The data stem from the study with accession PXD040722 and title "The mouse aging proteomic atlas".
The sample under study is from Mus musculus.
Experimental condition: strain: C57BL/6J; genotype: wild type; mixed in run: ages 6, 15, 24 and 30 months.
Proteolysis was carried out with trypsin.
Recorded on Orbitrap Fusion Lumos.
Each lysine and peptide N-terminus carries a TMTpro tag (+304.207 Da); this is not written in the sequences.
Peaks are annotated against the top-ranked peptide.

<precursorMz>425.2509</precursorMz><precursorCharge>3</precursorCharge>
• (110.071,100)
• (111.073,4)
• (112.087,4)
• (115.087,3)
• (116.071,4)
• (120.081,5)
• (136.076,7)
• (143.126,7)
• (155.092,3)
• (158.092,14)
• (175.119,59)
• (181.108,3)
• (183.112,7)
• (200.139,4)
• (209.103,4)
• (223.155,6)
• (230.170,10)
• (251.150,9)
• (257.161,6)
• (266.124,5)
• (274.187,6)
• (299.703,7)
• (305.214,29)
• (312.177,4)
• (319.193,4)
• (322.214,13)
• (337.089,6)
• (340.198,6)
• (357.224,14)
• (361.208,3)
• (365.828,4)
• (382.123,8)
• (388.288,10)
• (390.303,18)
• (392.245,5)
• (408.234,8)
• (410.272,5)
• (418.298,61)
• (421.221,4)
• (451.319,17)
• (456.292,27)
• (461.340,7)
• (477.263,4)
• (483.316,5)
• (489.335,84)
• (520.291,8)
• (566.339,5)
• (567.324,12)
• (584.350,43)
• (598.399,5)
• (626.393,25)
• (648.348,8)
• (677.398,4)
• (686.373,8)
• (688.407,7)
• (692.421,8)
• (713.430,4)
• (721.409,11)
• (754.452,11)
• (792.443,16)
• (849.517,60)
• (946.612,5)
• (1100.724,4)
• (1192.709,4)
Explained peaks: 110.07 = Imm-H, 111.07 = Imm-H iso1, 112.09 = Imm-R-17, 158.09 = y1-17, 175.12 = y1, 181.11 = int AH-28, 209.10 = int AH, 257.16 = y2-17, 266.12 = int HQ, 274.19 = y2, 305.21 = tag ion, 357.22 = y3-64, 390.30 = a1, 418.30 = b1, 421.22 = y3, 456.29 = y4-64, 461.34 = a2, 489.34 = b2, 520.29 = y4, 584.35 = y5-64, 598.40 = a3, 626.39 = b3, 648.35 = y5, 721.41 = y6-64, 754.45 = b4, 792.44 = y7-64
Suggested sequence: LAHQVM[Oxidation]VR
Certainty: very strong
Calculated monoisotopic mass: 1272.7297 Da
Precursor error: +0.9 ppm
Share of listed intensity explained: 66%
Bond coverage: 7 of 7
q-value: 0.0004
Protein match: Transmembrane protein 53 (Tmem53, Q9D0Z3)
Taxon: Mus musculus
Precursor neutral mass: 1272.731 Da
Order not fixed by the main ion series: none